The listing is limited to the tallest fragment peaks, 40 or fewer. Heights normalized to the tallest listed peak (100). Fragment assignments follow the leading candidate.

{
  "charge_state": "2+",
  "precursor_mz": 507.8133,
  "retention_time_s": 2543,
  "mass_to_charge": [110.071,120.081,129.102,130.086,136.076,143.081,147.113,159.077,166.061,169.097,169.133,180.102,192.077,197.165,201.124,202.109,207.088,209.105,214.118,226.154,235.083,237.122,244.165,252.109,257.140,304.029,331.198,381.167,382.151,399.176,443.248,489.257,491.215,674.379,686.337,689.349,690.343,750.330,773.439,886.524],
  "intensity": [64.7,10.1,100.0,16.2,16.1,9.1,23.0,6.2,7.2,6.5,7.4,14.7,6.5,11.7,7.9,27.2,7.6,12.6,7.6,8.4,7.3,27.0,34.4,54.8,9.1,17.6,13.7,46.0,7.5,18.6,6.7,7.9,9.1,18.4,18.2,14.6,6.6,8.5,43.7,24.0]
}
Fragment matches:
ion	m/z
y1	147.113
y2	244.165
y3	331.198
y7	773.439
y8	886.524
y1-H2O	129.102
y1-NH3	130.086
y2-H2O	226.154
internal-LVTE	443.248
Suggested sequence: KLVTELSPK
Chance of being right: 99%
Also possible: none
Modified residues: none; Formula: C46H83N11O14; Calculated monoisotopic mass: 1013.6121 Da; Source protein: Large ribosomal subunit protein bL17 (rplQ, A0AAI8QGL2); Species: Helicobacter cinaedi

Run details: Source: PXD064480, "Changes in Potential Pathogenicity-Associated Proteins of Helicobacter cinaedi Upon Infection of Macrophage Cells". Organism: Helicobacter cinaedi CCUG 18818 = ATCC BAA-847. Sample details: strain: ATCC BAA-847. The protein sample was treated with trypsin for digestion. The spectra were recorded on Q Exactive HF.